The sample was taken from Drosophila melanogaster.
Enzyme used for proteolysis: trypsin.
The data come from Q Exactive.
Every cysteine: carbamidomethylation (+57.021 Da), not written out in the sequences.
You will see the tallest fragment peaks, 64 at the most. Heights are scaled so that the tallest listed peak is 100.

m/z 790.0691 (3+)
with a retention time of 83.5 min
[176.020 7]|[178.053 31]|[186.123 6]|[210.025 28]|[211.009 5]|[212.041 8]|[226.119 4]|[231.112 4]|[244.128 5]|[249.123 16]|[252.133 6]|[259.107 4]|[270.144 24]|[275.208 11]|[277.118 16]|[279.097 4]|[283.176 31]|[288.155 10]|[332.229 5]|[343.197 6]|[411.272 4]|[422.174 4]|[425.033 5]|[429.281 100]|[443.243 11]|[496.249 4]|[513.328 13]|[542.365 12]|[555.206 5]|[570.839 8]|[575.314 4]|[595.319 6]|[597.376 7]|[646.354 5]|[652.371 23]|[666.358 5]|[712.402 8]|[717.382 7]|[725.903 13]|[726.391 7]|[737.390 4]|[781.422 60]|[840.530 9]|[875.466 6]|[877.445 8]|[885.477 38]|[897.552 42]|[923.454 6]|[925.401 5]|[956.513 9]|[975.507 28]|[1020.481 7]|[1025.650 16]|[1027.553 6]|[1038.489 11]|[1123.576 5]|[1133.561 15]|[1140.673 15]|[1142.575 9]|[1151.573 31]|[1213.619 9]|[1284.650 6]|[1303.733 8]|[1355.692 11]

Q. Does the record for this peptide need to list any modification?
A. No, nothing to report.

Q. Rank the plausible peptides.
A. LSSMPVGGGGAVAAADAAPAAAAGGDKK (prob. 0.99)

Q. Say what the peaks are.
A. 244.128: y5-NH3²⁺, 270.144: b3-H2O, 275.208: y2, 288.155: b3, 443.243: y10²⁺, 575.314: y6, 646.354: y7, 717.382: y8, 877.445: y22²⁺, 885.477: y10, 956.513: y11, 975.507: y24²⁺, 1027.553: y12, 1142.575: y13, 1213.619: y14, 1284.650: y15, 1355.692: y16
Probably co-isolated: EFYDKGGQILPGKK [z=2] - 277.118: b2, 332.229: y3, 429.281: y4, 542.365: y5, 555.206: b4, 840.530: y8, 897.552: y9, 925.401: b8, 1025.650: y10, 1038.489: b9, 1140.673: y11, 1151.573: b10, 1303.733: y12